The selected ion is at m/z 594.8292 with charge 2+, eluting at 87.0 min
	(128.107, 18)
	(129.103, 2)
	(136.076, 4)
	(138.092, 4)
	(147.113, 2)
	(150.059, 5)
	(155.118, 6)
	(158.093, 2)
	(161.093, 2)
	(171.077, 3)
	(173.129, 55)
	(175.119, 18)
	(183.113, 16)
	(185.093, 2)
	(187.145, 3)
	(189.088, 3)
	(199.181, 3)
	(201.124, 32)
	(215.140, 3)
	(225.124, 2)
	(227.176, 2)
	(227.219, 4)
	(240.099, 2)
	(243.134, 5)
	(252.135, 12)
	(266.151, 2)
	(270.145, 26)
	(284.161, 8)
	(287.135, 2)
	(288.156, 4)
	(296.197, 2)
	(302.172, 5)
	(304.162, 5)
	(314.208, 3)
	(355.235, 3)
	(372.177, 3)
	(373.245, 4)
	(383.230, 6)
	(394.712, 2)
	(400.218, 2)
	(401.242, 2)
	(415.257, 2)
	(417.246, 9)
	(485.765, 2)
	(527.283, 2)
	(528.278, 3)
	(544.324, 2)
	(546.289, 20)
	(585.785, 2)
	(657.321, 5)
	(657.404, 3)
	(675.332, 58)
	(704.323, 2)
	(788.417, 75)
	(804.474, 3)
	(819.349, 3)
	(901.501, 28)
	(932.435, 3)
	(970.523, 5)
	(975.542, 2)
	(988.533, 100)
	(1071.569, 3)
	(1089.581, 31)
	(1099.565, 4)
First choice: VTSLLEELER, 0.99
Mods: none
Theoretical neutral mass: 1187.6398 Da
Error: +3.4 ppm
Bonds covered: 9 of 9
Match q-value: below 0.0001
Order not fixed by the main ion series: none
Fragment assignments: {"y1-NH3": 158.09, "TS-CO internal": 161.09, "TS-H2O internal": 171.08, "a2": 173.13, "y1": 175.12, "b2-H2O": 183.11, "TS internal": 189.09, "LL-CO internal": 199.18, "b2": 201.12, "LE-CO internal": 215.14, "LE-H2O internal": 225.12, "LL internal": 227.18, "LE internal": 243.13, "b3-H2O": 270.15, "TSL-H2O internal": 284.16, "y2-NH3": 287.14, "b3": 288.16, "SLL-H2O internal": 296.20, "TSL internal": 302.17, "y2": 304.16, "SLL internal": 314.21, "LEE internal": 372.18, "a4": 373.25, "b4-H2O": 383.23, "y6(2+)": 394.71, "y3-NH3": 400.22, "b4": 401.24, "TSLL internal": 415.26, "y3": 417.25, "y8-H2O(2+)": 485.77, "y4-H2O": 528.28, "y4": 546.29, "y5-H2O": 657.32, "y5": 675.33, "y6": 788.42, "y7": 901.50, "y8-H2O": 970.52, "y8": 988.53, "y9-H2O": 1071.57, "y9": 1089.58}

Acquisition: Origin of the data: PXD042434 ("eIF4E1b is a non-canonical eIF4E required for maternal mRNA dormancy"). Species: Danio rerio. Digestion protease: trypsin. The peptide ions were fragmented by HCD.